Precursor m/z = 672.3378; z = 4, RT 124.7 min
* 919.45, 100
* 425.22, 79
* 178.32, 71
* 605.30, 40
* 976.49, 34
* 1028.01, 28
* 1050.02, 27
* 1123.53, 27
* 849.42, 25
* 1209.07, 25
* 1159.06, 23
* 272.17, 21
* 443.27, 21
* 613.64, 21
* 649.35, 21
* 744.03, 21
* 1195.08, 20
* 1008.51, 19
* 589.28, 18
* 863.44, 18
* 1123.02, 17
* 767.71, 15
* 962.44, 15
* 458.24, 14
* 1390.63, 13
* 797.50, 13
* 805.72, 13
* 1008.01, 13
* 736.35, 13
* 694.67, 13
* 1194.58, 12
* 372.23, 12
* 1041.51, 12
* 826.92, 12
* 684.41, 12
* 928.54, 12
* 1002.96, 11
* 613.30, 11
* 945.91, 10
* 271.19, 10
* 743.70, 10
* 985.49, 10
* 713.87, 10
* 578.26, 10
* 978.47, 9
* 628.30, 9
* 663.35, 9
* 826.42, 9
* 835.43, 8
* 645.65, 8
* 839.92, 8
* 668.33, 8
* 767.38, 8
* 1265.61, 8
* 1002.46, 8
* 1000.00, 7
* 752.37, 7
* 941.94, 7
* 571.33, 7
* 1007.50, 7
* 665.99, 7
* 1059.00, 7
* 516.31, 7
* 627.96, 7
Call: RPTAQLLMTMHEIEGEPFFADPR
Estimated confidence: possible
Other contenders: RPTAQLLMTMHELEGEPFFADPR [possible]
The sequence fits with Ile and with Leu.
Measured neutral mass: 2685.322 Da
Fragment assignments (first sequence):
  271.19 c2
  272.17 y2
  372.23 c3
  425.22 y7++
  443.27 c4
  458.24 y4
  571.33 c5
  578.26 internal PFFAD
  589.28 z5
  605.30 y5
  613.30 b16+++
  613.64 b16+++ isotope
  645.65 b17+++
  649.35 c11++
  684.41 c6
  694.67 b18+++
  713.87 c12++
  736.35 z6
  743.70 b19+++
  744.03 b19+++ isotope
  752.37 y6
  767.38 b20+++
  767.71 b20+++ isotope
  797.50 c7
  805.72 b21+++
  826.42 b14++
  826.92 b14++ isotope
  849.42 y7
  863.44 c15++
  919.45 b16++
  928.54 c8
  945.91 z16++
  962.44 z8
  976.49 c17++
  978.47 y8
  1002.46 z17++
  1002.96 z17++ isotope
  1041.51 b18++
  1050.02 c18++
  1059.00 z18++
  1123.02 z19++
  1123.53 z19++ isotope
  1159.06 c20++
  1209.07 z21++
  1265.61 y22++
  1390.63 z12

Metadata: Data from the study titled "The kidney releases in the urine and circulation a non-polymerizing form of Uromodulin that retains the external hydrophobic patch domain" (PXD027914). Proteolysis: trypsin. Acquired with EThcD fragmentation.